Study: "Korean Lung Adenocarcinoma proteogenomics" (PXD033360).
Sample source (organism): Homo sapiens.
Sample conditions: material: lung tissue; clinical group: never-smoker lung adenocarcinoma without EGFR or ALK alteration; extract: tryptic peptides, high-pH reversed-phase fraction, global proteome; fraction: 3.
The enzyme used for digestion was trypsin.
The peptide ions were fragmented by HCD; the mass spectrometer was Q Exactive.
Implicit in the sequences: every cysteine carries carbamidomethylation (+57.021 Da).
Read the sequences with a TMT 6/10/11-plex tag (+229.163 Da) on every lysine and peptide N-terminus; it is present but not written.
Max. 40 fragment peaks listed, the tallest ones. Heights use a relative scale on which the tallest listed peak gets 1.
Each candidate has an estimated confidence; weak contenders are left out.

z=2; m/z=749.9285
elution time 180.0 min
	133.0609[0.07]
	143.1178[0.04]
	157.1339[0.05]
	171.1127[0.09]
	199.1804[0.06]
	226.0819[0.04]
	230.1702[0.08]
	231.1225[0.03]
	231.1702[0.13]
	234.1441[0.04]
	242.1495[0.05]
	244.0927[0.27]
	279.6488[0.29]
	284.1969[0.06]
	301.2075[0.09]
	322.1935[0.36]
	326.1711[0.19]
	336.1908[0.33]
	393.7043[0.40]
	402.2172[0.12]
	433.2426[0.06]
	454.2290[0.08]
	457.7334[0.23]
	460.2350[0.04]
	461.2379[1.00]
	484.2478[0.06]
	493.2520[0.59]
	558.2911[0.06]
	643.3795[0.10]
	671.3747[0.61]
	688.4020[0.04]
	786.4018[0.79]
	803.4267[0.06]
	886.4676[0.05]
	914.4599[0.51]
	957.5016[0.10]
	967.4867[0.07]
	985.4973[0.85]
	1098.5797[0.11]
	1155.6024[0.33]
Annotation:
  231.1702 y2
  301.2075 b1
  461.2379 b2
  558.2911 b3
  671.3747 b4
  786.4018 b5
  914.4599 b6
  985.4973 b7
  1098.5797 b8
  1155.6024 b9
  967.4867 b7-H2O
  433.2426 a2
  643.3795 a4
  886.4676 a6
  957.5016 a7
  143.1178 internal IG-CO
  171.1127 internal IG
  242.1495 internal AIG
  244.0927 internal DQ
  284.1969 internal IGL
  326.1711 internal PLD
  454.2290 internal PLDQ
  230.1702 intact tag
Candidates:
- ACPLDQAIGLLV - 99%
Molecular formula: C64[13C]4H116N15[15N]O19S; Calculated mass: 1497.8428 Da; Precursor mass error: -0.2 ppm; Matched intensity: 67%; Bonds covered: 10 of 11; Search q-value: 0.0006; From protein: Protein S100-A6 (S100A6, P06703); Residues: 2-13; Taxon: Homo sapiens; Peptide ends: one end was not made by the enzyme; Residues the ladder does not order: L11-V12